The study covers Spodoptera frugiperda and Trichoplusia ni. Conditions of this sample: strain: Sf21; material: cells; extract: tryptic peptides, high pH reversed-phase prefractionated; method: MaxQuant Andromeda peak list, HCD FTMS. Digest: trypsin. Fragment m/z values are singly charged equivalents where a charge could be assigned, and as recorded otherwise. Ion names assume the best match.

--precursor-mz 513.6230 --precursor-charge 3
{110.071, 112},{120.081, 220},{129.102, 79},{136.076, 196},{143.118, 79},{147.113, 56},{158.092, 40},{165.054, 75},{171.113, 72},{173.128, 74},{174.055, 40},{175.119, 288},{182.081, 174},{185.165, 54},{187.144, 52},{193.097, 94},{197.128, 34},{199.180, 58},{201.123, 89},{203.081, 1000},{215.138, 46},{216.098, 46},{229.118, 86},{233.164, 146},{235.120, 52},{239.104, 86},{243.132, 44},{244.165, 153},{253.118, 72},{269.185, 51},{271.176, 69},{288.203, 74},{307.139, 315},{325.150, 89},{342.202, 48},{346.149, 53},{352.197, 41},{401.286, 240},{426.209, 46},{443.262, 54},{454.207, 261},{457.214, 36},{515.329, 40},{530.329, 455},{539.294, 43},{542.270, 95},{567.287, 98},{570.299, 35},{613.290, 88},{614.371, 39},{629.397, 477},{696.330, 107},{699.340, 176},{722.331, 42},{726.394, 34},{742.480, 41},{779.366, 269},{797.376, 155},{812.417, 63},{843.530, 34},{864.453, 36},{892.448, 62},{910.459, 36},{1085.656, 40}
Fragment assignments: y1 (175.119), y2 (288.203), y3 (401.286), y4 (530.329), y5 (629.397), y6 (742.480), y7 (843.530), y9 (1085.656), b2 (216.098), b4 (454.207), b5 (567.287), b6 (696.330), b7 (797.376), b8 (910.459), y1-NH3 (158.092), y2-NH3 (271.176), b7-H2O (779.366), b8-H2O (892.448), a4 (426.209), a5 (539.294), internal IVE (342.202), internal THL (352.197), immonium H (110.071)
Rank 1: SQTHLETIVELIR, 99%
Elemental formula: C67H115N19O22 | Monoisotopic mass: 1537.8464 Da | Precursor mass error: +0.5 ppm | Measured neutral mass: 1537.847 Da | Order taken from the database: S1-Q2, T3-H4